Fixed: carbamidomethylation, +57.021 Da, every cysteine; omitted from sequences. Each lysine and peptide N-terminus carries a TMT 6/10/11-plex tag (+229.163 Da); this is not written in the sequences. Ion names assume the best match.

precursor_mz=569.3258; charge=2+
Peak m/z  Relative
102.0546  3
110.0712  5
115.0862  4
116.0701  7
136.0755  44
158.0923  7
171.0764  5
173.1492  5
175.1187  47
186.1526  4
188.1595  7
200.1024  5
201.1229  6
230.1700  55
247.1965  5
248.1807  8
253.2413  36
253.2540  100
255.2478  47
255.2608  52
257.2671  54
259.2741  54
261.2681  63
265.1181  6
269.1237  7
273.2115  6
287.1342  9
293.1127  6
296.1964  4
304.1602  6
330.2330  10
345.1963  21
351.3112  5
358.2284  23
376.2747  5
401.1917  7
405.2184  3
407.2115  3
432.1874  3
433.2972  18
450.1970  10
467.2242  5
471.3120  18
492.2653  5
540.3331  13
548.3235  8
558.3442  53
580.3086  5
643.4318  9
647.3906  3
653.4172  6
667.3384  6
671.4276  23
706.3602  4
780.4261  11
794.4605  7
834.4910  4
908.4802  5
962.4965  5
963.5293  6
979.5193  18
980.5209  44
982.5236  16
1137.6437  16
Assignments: 175.1187 y1, 304.1602 y2, 467.2242 y3, 580.3086 y4, 667.3384 y5, 780.4261 y6, 358.2284 b1, 471.3120 b2, 558.3442 b3, 671.4276 b4, 834.4910 b5, 963.5293 b6, 158.0923 y1-NH3, 287.1342 y2-NH3, 450.1970 y3-NH3, 540.3331 b3-H2O, 653.4172 b4-H2O, 330.2330 a1, 643.4318 a4, 1137.6437 precursor, 102.0546 imm. E, 136.0755 imm. Y, 230.1700 cleaved tag
Peptide call: QLSLYER
P(correct): 99%
Modified residues: only the fixed ones; Molecular formula: C48[13C]4H85N12[15N]O15; Precursor error: -1.9 ppm; Organism: Mytilus galloprovincialis; Observed mass: 1136.637 Da; Order not shown by the fragments: none

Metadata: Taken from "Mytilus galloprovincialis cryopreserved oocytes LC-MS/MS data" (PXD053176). The origin of the sample is Mytilus galloprovincialis. Recorded for this sample: material: oocytes; multiplexed conditions: seawater control, DMSO 1.5 M, ethylene glycol 1.5 M, each cryoprotectant with flash freezing or monitored slow freezing; fraction: 3. The digest was prepared with trypsin. Instrument of acquisition: LTQ Orbitrap Elite.